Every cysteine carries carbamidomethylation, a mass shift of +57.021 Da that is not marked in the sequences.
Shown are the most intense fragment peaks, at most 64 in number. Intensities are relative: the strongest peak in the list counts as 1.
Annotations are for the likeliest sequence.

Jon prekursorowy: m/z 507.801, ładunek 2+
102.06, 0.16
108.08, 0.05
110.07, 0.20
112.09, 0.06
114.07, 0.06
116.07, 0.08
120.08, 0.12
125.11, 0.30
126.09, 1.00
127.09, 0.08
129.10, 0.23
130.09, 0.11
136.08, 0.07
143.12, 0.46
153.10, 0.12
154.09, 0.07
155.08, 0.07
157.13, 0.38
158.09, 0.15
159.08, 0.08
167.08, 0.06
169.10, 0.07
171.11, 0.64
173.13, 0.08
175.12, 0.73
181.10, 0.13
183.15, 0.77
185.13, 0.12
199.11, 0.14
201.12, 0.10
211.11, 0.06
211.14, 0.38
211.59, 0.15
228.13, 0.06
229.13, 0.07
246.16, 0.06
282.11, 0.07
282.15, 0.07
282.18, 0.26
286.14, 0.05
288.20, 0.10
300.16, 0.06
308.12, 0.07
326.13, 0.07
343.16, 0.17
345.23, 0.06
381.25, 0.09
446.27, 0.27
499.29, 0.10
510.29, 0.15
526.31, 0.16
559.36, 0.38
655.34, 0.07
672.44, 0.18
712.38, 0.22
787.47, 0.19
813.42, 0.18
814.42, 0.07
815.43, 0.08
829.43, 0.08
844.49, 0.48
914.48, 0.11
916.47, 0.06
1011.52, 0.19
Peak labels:
m/z 175.12: y(1)
m/z 246.16: y(2)
m/z 345.23: y(3)
m/z 446.27: y(4)
m/z 559.36: y(5)
m/z 672.44: y(6)
m/z 787.47: y(7)
m/z 844.49: y(8)
m/z 171.11: b(1)
m/z 228.13: b(2)
m/z 343.16: b(3)
m/z 158.09: y(1)-NH3
m/z 229.13: y(2)-NH3
m/z 211.11: b(2)-NH3
m/z 326.13: b(3)-NH3
m/z 143.12: a(1)
m/z 499.29: prec-NH3^2+
m/z 286.14: int. GDI
m/z 112.09: imm. R-NH3
Best candidate: (+42.01)-KGDILTVAR
Certainty: 90%
Chemical formula: C44H79N13O14; Share of listed intensity explained: 37%; Bond coverage: 8 of 8; Protein match: DUF5666 domain-containing protein (H16_A0496, Q0KEC5); Location: 80-88; Order not shown by the fragments: none

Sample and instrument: Sample: Cupriavidus necator H16. Experimental condition: strain: Re2058/pCB113 (derived from H16); material: promoter pull-down eluate from crude protein extract; medium: mineral salts medium with canola oil and urea; treatment: promoter DNA pull-down. Proteolysis was carried out with trypsin. The experiment used Q Exactive HF as its mass spectrometer. Multiply charged fragments may be listed at their singly charged m/z, since the data were charge-deconvoluted.